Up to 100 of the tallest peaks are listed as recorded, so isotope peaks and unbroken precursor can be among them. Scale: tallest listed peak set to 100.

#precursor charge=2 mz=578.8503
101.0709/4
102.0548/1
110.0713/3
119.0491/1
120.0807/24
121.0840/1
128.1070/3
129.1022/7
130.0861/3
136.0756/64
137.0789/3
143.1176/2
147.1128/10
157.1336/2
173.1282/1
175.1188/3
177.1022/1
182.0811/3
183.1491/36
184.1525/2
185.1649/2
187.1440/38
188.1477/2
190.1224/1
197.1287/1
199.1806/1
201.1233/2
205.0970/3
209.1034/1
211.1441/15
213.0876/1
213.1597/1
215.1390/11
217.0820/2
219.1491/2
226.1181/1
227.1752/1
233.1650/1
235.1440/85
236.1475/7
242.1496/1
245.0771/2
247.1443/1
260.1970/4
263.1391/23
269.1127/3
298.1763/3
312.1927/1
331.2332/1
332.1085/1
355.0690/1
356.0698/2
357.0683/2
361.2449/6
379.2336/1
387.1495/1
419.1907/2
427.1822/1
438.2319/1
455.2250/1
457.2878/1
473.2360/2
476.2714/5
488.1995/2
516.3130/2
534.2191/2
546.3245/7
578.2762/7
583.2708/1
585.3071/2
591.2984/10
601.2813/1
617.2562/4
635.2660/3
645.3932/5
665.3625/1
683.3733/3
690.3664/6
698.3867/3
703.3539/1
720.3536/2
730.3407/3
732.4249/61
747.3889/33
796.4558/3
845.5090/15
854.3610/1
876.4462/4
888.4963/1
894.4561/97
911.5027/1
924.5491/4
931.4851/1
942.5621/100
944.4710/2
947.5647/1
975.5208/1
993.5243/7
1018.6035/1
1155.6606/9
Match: TLPISVSQAIK (99%)
Modified residues: none
Elemental formula: C52H93N13O16
Monoisotopic mass: 1155.6863 Da
Precursor mass error: -0.2 ppm
Explained intensity: 33%
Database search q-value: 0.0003
Measured neutral mass: 1155.686 Da
Peaks accounted for: 101.0709 is imm(Q) | 129.1022 is y1-H2O | 130.0861 is y1-NH3 | 147.1128 is y1 | 187.1440 is a2 | 188.1477 is a2 isotope | 197.1287 is b2-H2O | 215.1390 is b2 | 260.1970 is y2 | 298.1763 is PIS internal | 312.1927 is b3 | 331.2332 is y3 | 546.3245 is y5 | 645.3932 is y6 | 732.4249 is y7 | 845.5090 is y8 | 924.5491 is y9-H2O | 942.5621 is y9

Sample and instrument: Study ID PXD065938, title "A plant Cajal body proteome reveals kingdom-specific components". The sample was obtained from Nicotiana benthamiana. Sample details: material: leaf nuclear fractions and isolated Cajal bodies; extract: fluorescence-activated sorted nuclei and particles, crosslink reversed; method: label-free, Orbitrap Exploris 480, top20 HCD; pooled peak list. For digestion, trypsin was used. Fragment m/z values are singly charged equivalents where a charge could be assigned, and as recorded otherwise.